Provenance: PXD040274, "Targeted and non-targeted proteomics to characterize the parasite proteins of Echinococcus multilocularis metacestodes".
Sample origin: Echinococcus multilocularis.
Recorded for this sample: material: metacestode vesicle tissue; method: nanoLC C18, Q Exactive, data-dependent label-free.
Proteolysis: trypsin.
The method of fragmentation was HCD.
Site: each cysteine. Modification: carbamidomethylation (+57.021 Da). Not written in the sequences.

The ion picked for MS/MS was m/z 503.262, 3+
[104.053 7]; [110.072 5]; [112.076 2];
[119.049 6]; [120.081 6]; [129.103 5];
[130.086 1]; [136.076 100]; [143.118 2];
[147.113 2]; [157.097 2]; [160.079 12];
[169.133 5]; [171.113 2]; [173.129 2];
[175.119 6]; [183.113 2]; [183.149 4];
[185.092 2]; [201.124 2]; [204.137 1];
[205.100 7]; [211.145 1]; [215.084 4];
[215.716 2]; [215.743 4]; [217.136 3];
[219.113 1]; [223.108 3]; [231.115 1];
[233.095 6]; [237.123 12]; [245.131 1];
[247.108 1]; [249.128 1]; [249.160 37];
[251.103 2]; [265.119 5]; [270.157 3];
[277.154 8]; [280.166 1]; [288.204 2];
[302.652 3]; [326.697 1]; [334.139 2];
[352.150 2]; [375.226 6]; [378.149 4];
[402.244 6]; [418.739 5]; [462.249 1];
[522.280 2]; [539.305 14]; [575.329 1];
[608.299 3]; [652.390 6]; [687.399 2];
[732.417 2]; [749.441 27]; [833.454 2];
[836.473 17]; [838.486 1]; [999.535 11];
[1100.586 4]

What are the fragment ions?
{"y1": 175.119, "y2": 288.204, "y3": 402.244, "y4": 539.305, "y4²⁺": 270.157, "y5": 652.390, "y5²⁺": 326.697, "y6": 749.441, "y6²⁺": 375.226, "y7": 836.473, "y7²⁺": 418.739, "y8": 999.535, "y9": 1100.586, "b2": 277.154, "y4-NH3": 522.280, "y6-NH3": 732.417, "a2": 249.160, "int SP-CO": 157.097, "int PL-CO": 183.149, "int SP": 185.092, "int MT-CO": 205.100, "int PL": 211.145, "int MT-H2O": 215.084, "int LM-CO": 217.136, "int YS-CO": 223.108, "int MT": 233.095, "int TY-CO": 237.123, "int LM": 245.131, "int TY-H2O": 247.108, "int YS": 251.103, "int TY": 265.119, "int TYS-H2O": 334.139, "int TYS": 352.150, "int PLHNI": 575.329, "immonium M": 104.053, "immonium H": 110.072, "immonium Y": 136.076}

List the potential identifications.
{"YLMTYSPLHNIR": 0.99}

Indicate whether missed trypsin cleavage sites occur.
Count: 0.

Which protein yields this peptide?
Prolyl endopeptidase (A0A068YA74), residues 609 to 620.